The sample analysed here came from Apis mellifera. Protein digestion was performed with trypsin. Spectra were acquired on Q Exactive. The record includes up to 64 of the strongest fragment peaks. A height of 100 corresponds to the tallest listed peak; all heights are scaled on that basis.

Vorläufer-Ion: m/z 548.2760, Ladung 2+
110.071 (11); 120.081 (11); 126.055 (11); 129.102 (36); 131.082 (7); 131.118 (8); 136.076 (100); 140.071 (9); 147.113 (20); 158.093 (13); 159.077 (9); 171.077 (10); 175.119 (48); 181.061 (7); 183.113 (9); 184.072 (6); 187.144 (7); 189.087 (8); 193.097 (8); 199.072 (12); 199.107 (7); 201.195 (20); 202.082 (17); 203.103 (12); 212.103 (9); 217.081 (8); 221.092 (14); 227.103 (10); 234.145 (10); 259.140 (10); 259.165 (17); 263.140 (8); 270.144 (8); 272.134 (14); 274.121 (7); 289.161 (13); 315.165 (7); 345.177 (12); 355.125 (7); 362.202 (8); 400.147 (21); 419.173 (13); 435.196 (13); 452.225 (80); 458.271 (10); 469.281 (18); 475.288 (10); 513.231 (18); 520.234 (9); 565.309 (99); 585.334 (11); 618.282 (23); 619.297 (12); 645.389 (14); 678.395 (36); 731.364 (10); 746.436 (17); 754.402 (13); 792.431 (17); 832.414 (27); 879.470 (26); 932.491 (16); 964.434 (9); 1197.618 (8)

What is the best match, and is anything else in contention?
ESSNLLYNR (99%)

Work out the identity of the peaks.
136.076: immonium Y, 565.309: y4, 452.225: y3, 175.119: y1, 678.395: y5, 879.470: y7, 400.147: b4-H2O, 513.231: b5-H2O, 792.431: y6, 202.082: internal-SN, 272.134: y2-NH3, 289.161: y2, 158.093: y1-NH3, 435.196: y3-NH3, 199.072: b2-H2O, 217.081: b2, 189.087: a2, 315.165: internal-SNL, 184.072: internal-SN-H2O

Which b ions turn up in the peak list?
b2.

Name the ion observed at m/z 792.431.
The signal at m/z 792.431 is annotated y6: the last 6 residues (NLLYNR), charge 1+.